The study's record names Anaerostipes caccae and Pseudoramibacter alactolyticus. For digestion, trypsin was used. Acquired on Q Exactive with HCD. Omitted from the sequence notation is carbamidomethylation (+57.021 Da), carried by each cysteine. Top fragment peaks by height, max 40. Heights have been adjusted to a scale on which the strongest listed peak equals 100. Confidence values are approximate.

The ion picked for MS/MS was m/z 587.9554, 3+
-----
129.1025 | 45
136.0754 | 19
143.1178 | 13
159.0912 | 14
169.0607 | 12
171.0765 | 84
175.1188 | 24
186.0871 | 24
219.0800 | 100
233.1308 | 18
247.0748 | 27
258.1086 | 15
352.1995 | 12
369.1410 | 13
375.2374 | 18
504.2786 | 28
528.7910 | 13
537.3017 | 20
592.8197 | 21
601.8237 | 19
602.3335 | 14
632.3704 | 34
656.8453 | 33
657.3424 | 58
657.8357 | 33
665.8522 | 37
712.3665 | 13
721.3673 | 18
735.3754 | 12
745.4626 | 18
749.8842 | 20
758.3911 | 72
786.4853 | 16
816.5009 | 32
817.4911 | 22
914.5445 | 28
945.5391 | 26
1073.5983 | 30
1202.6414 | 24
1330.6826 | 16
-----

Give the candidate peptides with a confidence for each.
DMGQQEQEALKESLR, probability 0.99

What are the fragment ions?
175.1188,y1+
375.2374,y3+
504.2786,y4+
632.3704,y5+
745.4626,y6+
816.5009,y7+
945.5391,y8+
1073.5983,y9+
537.3017,y9++
1202.6414,y10+
601.8237,y10++
665.8522,y11++
758.3911,y13++
247.0748,b2+
528.7910,y9-NH3++
592.8197,y10-H2O++
656.8453,y11-H2O++
657.3424,y11-NH3++
721.3673,y12-NH3++
749.8842,y13-NH3++
219.0800,a2+
186.0871,int(GQ)
258.1086,int(QE)

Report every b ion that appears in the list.
b2.